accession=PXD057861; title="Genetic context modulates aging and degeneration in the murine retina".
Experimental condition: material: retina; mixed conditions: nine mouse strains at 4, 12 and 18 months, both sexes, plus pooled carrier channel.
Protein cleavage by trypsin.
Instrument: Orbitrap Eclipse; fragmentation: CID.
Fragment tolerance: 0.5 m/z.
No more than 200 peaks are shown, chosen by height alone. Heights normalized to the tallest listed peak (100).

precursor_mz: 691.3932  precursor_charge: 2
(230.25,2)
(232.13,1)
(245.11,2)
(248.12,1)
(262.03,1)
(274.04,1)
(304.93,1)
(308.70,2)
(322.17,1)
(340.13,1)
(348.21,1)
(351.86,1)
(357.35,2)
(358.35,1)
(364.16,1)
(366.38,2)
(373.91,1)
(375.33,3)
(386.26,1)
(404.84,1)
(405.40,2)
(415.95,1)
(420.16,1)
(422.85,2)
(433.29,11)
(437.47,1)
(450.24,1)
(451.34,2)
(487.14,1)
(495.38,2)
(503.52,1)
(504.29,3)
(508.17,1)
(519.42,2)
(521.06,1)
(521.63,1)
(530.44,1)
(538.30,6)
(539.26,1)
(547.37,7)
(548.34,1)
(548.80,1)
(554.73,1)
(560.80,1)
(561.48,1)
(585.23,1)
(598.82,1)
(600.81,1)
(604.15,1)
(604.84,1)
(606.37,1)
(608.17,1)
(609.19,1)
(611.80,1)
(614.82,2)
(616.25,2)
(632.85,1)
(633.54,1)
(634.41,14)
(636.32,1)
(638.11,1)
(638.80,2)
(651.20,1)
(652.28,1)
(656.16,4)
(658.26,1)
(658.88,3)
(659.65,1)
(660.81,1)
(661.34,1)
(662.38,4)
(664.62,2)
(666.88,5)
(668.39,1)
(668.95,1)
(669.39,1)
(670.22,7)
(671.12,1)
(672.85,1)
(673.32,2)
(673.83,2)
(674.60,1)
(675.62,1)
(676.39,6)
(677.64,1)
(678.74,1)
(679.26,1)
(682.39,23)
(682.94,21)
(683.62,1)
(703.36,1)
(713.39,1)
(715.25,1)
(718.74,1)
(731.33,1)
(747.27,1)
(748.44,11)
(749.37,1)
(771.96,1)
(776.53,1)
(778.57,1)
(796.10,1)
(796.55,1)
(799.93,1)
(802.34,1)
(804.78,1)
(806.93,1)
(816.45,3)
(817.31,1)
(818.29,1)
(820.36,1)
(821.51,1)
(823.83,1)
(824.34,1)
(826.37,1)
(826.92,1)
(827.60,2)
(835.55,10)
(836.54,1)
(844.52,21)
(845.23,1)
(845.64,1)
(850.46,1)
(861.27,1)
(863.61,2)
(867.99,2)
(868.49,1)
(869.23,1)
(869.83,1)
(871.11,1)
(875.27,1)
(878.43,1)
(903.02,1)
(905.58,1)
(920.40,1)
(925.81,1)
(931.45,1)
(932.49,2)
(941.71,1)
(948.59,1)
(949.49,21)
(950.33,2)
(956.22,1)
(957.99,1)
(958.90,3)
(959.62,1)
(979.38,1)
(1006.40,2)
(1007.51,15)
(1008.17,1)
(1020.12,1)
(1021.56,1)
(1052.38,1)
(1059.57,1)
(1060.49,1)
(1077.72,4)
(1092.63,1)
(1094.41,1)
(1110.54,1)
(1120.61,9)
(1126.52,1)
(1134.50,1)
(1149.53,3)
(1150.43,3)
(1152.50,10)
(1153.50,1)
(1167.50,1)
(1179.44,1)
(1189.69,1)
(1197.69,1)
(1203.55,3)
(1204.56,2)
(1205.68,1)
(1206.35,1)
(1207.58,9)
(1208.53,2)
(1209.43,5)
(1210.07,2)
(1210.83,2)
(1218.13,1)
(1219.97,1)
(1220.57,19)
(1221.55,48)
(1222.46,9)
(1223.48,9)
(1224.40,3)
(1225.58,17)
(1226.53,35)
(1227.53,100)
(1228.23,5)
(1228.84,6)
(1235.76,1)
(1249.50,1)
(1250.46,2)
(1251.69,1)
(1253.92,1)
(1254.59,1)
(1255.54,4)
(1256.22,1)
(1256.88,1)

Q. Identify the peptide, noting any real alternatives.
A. (+304.21)-QNSPIYISR [99%]

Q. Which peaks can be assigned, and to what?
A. 682.39 (precursor-18^2), 844.52 (b5), 949.49 (y8), 1007.51 (b6), 634.41 (b3), 748.44 (y6), 433.29 (b1), 835.55 (y7), 1207.58 (b8), 1120.61 (b7), 547.37 (b2), 538.30 (y4), 375.33 (y3), 816.45 (a5), 616.25 (b3-18), 1208.53 (b8 iso1), 245.11 (y2-17), 950.33 (y8 iso1), 749.37 (y6 iso1), 836.54 (y7 iso1), 539.26 (y4 iso1), 548.34 (b2 iso1)